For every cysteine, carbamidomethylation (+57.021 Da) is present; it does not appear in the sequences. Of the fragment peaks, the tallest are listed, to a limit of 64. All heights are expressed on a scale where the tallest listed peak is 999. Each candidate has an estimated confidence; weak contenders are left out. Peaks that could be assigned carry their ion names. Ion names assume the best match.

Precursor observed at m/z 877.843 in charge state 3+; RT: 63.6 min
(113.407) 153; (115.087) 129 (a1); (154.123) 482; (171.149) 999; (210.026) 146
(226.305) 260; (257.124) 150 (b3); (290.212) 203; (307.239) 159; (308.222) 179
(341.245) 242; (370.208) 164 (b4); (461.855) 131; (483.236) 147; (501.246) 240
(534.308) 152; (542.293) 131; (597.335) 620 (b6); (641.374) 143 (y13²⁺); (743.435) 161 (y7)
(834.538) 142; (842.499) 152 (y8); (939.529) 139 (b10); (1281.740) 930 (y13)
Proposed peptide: [Carbamyl]-VGGINLLTAGALAGVPAASLVTPADVIK [uncertain, 40%]
Precursor neutral mass: 2630.507 Da

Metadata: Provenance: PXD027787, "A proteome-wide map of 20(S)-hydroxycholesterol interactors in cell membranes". Source species: Mus musculus. The sample: strain: NIH3T3; material: cell lysate; extract: biotinylated 20(S)-hydroxycholesterol probe pulldown. Proteins were digested with trypsin. Ion dissociation was performed by HCD.